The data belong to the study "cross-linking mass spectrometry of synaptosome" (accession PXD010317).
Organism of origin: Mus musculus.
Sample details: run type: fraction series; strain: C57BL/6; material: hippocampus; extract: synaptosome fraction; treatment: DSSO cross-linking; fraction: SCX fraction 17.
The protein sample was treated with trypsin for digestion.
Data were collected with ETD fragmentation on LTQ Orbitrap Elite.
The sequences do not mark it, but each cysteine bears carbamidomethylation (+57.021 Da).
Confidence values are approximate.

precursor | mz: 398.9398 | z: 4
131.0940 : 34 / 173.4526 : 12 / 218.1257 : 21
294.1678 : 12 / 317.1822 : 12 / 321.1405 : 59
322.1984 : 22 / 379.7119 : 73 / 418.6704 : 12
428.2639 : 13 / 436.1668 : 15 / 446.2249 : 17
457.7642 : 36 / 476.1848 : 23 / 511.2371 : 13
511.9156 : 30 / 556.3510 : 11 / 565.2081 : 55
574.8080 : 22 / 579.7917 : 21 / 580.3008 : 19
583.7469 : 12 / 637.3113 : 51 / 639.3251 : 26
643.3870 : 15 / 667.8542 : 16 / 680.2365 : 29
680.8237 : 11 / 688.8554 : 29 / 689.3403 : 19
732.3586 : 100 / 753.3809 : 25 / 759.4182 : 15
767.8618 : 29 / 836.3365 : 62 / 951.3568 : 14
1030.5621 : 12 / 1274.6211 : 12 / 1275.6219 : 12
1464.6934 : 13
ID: ESSDEDRDSKLPSK
Chance of being right: 99%
Formula: C63H105N19O29
Precursor error: -1.5 ppm
Matched intensity: 61%
Cleavages seen: 11 of 13
Precursor neutral mass: 1591.730 Da
Assignments: z1 (131.0940); z2 (218.1257); z4 (428.2639); z5 (556.3510); z6 (643.3870); z6++ (322.1984); z7++ (379.7119); z8++ (457.7642); z10++ (579.7917); z11++ (637.3113); z12++ (680.8237); c3 (321.1405); c4 (436.1668); c5 (565.2081); c6 (680.2365); c7 (836.3365); c7++ (418.6704); c8 (951.3568); c8++ (476.1848); c10++ (583.7469); z7+H (759.4182); z11+H (1274.6211); z11+H isotope (1275.6219)